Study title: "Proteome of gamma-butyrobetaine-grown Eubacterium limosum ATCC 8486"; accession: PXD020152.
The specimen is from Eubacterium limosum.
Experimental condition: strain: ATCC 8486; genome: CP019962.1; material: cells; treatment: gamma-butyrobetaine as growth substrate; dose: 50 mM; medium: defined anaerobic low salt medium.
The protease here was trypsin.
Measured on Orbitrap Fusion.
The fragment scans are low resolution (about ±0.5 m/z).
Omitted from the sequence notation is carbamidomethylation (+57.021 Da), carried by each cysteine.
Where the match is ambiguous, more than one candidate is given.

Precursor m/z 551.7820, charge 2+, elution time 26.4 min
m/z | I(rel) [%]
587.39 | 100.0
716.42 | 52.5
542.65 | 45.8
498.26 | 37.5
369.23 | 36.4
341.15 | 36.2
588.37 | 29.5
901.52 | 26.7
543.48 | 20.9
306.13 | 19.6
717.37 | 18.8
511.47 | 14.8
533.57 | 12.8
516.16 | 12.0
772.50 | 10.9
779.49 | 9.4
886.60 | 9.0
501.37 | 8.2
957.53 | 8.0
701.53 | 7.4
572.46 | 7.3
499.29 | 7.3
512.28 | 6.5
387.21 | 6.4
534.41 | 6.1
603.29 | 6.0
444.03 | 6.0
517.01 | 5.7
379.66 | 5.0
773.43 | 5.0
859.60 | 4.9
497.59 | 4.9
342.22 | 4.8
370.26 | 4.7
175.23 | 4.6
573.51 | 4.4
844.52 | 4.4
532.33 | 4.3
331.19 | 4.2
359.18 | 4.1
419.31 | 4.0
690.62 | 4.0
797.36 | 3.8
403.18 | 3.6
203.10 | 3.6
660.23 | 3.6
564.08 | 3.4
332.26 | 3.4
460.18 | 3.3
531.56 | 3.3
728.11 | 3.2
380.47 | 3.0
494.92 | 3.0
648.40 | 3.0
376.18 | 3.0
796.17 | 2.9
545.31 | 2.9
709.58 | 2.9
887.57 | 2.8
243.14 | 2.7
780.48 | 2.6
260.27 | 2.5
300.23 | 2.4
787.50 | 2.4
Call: ESGIEPAIMR
Confidence in the match: 99%
Next best: -
Theoretical neutral mass: 1101.5488 Da | Mass error: +0.5 ppm | Intensity explained: 59% | Bonds covered: 6 of 9 | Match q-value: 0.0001 | Neutral mass: 1101.549 Da | Stretches of unproven order: E1-S2, G3-I4, P6-A7
Annotated peaks:
- y1, 175.23
- y2, 306.13
- a4, 359.18
- b4-H2O, 369.23
- b4-H2O isotope, 370.26
- b4, 387.21
- y3, 419.31
- b5-H2O, 498.26
- b5-H2O isotope, 499.29
- b5, 516.16
- parent-H2O++, 542.65
- y5, 587.39
- y5 isotope, 588.37
- y6, 716.42
- y6 isotope, 717.37
- b8-H2O, 779.49
- b8-H2O isotope, 780.48
- b8, 797.36
- y8, 886.60
- y8 isotope, 887.57